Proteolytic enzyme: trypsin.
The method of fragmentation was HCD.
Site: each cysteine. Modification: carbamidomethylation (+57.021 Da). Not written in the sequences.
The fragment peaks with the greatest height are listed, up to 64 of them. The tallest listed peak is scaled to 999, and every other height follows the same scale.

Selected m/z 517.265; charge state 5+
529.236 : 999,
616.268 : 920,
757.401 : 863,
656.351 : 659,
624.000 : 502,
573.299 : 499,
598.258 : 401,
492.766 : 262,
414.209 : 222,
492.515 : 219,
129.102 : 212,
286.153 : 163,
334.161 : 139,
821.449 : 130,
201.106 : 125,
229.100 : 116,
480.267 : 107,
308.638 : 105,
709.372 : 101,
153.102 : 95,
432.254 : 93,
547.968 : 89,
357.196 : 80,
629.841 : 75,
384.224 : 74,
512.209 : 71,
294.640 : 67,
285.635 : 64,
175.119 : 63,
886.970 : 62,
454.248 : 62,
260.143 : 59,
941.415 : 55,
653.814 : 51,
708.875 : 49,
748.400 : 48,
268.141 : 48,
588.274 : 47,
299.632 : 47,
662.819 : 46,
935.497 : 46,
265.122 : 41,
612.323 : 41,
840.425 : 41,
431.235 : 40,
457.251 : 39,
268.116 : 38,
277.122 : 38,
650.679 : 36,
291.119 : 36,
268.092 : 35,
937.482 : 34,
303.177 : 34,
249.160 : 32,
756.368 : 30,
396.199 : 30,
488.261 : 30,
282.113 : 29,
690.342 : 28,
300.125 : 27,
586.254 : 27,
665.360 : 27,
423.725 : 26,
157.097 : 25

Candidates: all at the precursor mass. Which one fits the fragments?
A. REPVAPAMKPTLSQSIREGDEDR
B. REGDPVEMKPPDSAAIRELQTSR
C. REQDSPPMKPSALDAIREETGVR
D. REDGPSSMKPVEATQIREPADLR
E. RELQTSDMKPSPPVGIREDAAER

C, that is, REQDSPPMKPSALDAIREETGVR. The counts of b and y ions that match are 2 for A, 2 for B, 24 for C, 2 for D and 3 for E.

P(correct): 0.99
Assignments: 175.119 (y1 +R); 432.254 (y4 +TGV); 690.342 (y6 +EE); 423.725 (y7²⁺ +R); 480.267 (y8²⁺ +I); 573.299 (y10²⁺ +DA); 629.841 (y11²⁺ +L); 665.360 (y12²⁺ +A); 708.875 (y13²⁺ +S); 757.401 (y14²⁺ +P); 821.449 (y15²⁺ +K); 547.968 (y15³⁺); 886.970 (y16²⁺ +M); 935.497 (y17²⁺ +P); 624.000 (y17³⁺); 656.351 (y18³⁺ +P); 286.153 (b2 +RE); 414.209 (b3 +Q); 529.236 (b4 +D); 265.122 (b4²⁺); 616.268 (b5 +S); 308.638 (b5²⁺); 941.415 (b8 +PPM); 662.819 (b12²⁺); 748.400 (y14-H2O²⁺); 268.141 (b2-H2O); 396.199 (b3-H2O); 512.209 (b4-NH3); 598.258 (b5-H2O); 299.632 (b5-H2O²⁺); 300.125 (b5-NH3²⁺); 653.814 (b12-H2O²⁺); 588.274 (a5); 129.102 (internal GV-CO); 157.097 (internal GV); 201.106 (internal PM-CO); 229.100 (internal PM); 260.143 (internal MK); 357.196 (internal PMK); 384.224 (internal KPSA); 454.248 (internal PPMK)